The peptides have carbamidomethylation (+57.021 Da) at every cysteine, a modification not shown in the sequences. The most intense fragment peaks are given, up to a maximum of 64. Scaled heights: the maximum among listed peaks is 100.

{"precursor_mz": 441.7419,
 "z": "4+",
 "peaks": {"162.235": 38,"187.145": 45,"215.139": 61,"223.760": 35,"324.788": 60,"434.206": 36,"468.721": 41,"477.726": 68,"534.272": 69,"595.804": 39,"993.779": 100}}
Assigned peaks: 187.145 [a_2+], 215.139 [b_2+], 434.206 [y_7++], 468.721 [y_8-H2O++], 477.726 [y_8++], 534.272 [y_9++]
Best candidate: TLLQQLLSGIEHM[Oxidation]HK
Estimated confidence: fairly high, 90%
Molecular formula: C77H130N22O23S
Bond coverage: 4 of 14
From protein: Cyclin-dependent kinase 11.1 (cdk-11.1, Q09437)
Order taken from the database: T1-L2, L3-L6, G9-K15

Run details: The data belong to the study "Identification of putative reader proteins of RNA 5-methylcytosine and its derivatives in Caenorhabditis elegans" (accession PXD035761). Source organism: Caenorhabditis elegans. Experimental condition: material: whole worm lysate, RNA bait pulldown; time: gravid adult; medium: NGM plates with E. coli HB101. Proteins were proteolysed with trypsin. Instrument of acquisition: Q Exactive. Multiply charged fragments may be listed at their singly charged m/z, since the data were charge-deconvoluted.